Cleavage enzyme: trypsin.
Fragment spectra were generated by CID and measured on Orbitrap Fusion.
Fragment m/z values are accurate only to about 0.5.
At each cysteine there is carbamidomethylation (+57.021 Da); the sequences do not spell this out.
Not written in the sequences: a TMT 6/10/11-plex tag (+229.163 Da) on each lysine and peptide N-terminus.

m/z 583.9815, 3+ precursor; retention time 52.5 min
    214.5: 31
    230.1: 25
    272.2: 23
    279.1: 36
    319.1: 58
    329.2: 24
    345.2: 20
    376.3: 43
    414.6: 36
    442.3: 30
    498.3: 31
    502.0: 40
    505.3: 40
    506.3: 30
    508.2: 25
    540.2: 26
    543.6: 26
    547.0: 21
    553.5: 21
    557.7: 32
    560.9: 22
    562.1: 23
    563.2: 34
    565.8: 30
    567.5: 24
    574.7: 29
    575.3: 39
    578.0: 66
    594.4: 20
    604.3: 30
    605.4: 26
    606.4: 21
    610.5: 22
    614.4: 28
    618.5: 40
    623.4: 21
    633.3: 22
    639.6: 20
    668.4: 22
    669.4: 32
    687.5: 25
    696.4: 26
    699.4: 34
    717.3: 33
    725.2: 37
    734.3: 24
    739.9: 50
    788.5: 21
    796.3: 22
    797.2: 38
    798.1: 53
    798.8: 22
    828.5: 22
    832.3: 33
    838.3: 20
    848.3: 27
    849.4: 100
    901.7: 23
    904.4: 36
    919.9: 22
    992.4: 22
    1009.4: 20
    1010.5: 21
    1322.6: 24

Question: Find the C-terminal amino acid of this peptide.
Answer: Residue: arginine (R).

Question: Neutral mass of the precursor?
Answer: 1748.923 Da. Working: subtract the proton mass 1.00728 from the m/z, then multiply by 3.

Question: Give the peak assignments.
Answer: 272.2 [y2] | 279.1 [y4++] | 345.2 [y8+++] | 442.3 [b7-H2O++] | 508.2 [y8-H2O++] | 540.2 [y4-NH3] | 560.9 [y9++] | 578.0 [parent-H2O+++] | 604.3 [y10++] | 639.6 [y11++] | 668.4 [y5-H2O] | 687.5 [y12-H2O++] | 696.4 [y12++] | 699.4 [b5-H2O] | 717.3 [b5] | 739.9 [b11++] | 788.5 [b12++] | 849.4 [y6] | 901.7 [b7] | 1322.6 [b10]

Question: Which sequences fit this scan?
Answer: ELASSLAYEERPR (99%)

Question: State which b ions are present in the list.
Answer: b5, b7, b10, b11 and b12.

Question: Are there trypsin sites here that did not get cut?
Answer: No site was missed.